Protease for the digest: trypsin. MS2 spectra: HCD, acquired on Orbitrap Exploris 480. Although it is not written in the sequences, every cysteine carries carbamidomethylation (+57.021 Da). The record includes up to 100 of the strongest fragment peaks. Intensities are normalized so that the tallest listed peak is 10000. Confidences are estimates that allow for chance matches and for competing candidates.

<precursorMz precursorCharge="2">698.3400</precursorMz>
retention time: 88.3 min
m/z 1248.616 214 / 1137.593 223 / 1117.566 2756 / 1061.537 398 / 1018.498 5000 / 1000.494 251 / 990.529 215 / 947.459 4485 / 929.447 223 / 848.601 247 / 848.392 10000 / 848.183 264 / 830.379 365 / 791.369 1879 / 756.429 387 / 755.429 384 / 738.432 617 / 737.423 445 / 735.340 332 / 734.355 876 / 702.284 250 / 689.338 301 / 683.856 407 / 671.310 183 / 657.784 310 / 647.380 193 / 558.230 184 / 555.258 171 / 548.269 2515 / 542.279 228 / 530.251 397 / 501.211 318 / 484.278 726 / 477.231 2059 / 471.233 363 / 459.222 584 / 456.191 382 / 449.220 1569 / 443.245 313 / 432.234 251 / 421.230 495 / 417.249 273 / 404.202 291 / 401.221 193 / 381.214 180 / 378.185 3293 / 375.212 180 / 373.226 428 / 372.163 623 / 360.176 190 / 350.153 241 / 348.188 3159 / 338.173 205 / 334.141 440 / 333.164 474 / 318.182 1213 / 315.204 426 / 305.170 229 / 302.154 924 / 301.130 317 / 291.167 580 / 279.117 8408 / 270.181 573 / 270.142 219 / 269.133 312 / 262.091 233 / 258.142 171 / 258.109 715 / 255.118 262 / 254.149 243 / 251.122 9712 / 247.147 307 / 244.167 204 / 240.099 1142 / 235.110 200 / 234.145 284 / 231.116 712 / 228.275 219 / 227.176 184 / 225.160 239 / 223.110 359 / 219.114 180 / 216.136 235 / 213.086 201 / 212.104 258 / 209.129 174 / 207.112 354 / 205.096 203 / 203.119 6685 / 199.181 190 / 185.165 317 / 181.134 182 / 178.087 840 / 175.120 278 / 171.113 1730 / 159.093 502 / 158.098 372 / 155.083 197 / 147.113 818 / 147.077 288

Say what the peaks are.
y1	147.11
Imm-W	159.09
VA internal	171.11
y2-H2O	216.14
MV internal	231.12
y2	234.15
AEG-H2O internal	240.10
a2	251.12
AEG internal	258.11
VAV internal	270.18
b2	279.12
y3	291.17
GGW internal	301.13
MVA internal	302.15
y4	348.19
b3-H2O	360.18
b3	378.19
MVAV internal	401.22
a4	421.23
b4	449.22
y5-H2O	459.22
y5	477.23
y6	548.27
p-H2O++	689.34
y7	734.36
y8	791.37
y9-H2O	830.38
y9	848.39
y10-H2O	929.45
y10	947.46
y11-H2O	1000.49
y11	1018.50
y12	1117.57
y13	1248.62

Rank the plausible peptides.
FMVAVGGWAEGGSK 99%

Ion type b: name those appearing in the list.
b2, b3 and b4.

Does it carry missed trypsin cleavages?
None were missed.